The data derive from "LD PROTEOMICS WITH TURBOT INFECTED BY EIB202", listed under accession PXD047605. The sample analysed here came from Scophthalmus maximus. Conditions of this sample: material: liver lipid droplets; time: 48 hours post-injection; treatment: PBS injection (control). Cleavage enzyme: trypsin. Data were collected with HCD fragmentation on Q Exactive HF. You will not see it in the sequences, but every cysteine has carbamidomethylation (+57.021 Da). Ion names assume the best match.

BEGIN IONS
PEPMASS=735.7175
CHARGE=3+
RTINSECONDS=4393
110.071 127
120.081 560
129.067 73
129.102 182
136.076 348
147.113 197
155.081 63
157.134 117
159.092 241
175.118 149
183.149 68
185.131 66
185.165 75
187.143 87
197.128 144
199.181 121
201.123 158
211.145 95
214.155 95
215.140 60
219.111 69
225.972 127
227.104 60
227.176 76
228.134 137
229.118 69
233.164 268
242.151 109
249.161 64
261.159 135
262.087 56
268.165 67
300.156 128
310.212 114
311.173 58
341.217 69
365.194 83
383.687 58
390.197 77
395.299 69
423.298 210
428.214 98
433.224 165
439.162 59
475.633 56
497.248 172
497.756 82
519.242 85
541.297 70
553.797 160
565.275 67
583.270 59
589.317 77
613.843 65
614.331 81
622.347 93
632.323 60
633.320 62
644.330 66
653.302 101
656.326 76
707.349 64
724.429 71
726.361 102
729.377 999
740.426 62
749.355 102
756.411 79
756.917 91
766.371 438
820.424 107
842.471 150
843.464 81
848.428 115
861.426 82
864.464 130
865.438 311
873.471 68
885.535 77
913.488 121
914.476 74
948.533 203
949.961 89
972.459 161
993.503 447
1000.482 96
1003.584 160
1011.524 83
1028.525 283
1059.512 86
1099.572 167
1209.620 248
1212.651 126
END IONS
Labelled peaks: y1 +K (147.113) | y3 +QD (390.197) | y4 +E (519.242) | y5 +I (632.323) | y6 +P (729.377) | y6++ (365.194) | y7 +L (842.471) | y8 +A (913.488) | y9 +D (1028.525) | y10 +A (1099.572) | y11 +L (1212.651) | b6 (653.302) | b7 +L (766.371) | b8 +V (865.438) | b9 +Q (993.503) | y1-H2O (129.102) | b7-NH3 (749.355) | b8-NH3 (848.428) | internal LAD (300.156) | internal LVQ (341.217) | internal QLAD (428.214) | internal PIEQD (583.270)
Top candidate: NPQPSELVQLADALPIEQDK
Probability correct: 0.99
Calculated mass: 2204.1325 Da
Error: -0.8 ppm
Explained intensity: 36%
Backbone bonds with an ion: 13 of 19
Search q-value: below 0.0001
Precursor neutral mass: 2204.131 Da